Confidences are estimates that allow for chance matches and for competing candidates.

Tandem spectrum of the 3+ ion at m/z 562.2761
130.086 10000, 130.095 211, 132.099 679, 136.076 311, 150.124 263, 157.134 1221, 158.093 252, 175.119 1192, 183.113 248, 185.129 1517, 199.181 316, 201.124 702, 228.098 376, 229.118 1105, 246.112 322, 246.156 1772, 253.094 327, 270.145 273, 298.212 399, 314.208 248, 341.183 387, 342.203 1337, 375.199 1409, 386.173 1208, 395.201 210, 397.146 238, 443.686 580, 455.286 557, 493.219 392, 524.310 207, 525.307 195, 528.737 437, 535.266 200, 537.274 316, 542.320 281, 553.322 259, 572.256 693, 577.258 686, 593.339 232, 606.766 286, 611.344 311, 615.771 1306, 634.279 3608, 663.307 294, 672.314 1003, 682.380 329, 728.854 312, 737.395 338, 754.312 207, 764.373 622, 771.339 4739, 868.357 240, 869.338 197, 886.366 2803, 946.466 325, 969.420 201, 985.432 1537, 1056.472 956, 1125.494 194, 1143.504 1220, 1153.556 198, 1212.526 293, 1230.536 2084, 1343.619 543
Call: (me2)-EALLSSAVDHGSDEAR - 0.90
Mods: dimethylation on the N-terminus | Matched intensity: 89% | Cleavages seen: 14 of 15 | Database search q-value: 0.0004 | Protein: T-complex protein 1 subunit beta (Cct2, P80314) | Position in protein: 139-154 | Species: Mus musculus | Measured neutral mass: 1683.806 Da | Residues the ladder does not order: S12-D13
Matched peaks:
130.086 10000 [a1], 130.095 211 [unknown], 132.099 679 [unknown], 136.076 311 [unknown], 150.124 263 [unknown], 157.134 1221 [internal AL-CO], 158.093 252 [y1-NH3], 175.119 1192 [y1], 183.113 248 [unknown], 185.129 1517 [internal AL], 199.181 316 [unknown], 201.124 702 [a2], 228.098 376 [unknown], 229.118 1105 [b2], 246.112 322 [unknown], 246.156 1772 [y2], 253.094 327 [internal DH], 270.145 273 [unknown], 298.212 399 [internal ALL], 314.208 248 [a3], 341.183 387 [unknown], 342.203 1337 [b3], 375.199 1409 [y3], 386.173 1208 [y7(2+)], 395.201 210 [unknown], 397.146 238 [internal DHGS], 443.686 580 [y8(2+)], 455.286 557 [b4], 493.219 392 [y9(2+)], 524.310 207 [b5-H2O], 525.307 195 [unknown], 528.737 437 [y10(2+)], 535.266 200 [unknown], 537.274 316 [unknown], 542.320 281 [b5], 553.322 259 [unknown], 572.256 693 [y11(2+)], 577.258 686 [y5], 593.339 232 [unknown], 606.766 286 [y12-H2O(2+)], 611.344 311 [b6-H2O], 615.771 1306 [y12(2+)], 634.279 3608 [y6], 663.307 294 [y13-H2O(2+)], 672.314 1003 [y13(2+)], 682.380 329 [b7-H2O], 728.854 312 [y14(2+)], 737.395 338 [unknown], 754.312 207 [y7-NH3], 764.373 622 [y15(2+)], 771.339 4739 [y7], 868.357 240 [y8-H2O], 869.338 197 [y8-NH3], 886.366 2803 [y8], 946.466 325 [unknown], 969.420 201 [unknown], 985.432 1537 [y9], 1056.472 956 [y10], 1125.494 194 [y11-H2O], 1143.504 1220 [y11], 1153.556 198 [unknown], 1212.526 293 [y12-H2O], 1230.536 2084 [y12], 1343.619 543 [y13]

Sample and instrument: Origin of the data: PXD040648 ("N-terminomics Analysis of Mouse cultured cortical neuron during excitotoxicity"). The sample was taken from Mus musculus. RIPA lysates, acetone precipitation, reduction/alkylation, light/heavy formaldehyde dimethylation, 1:1 mixing, trypsin digestion, polyglycerol-aldehyde negative selection of N-terminal peptides (TAILS), SDB-RPS desalting, fractionation, LC-MS/MS on LTQ-Orbitrap. Proteins were subjected to digestion with trypsin. Spectra from LTQ Orbitrap, fragmentation method HCD.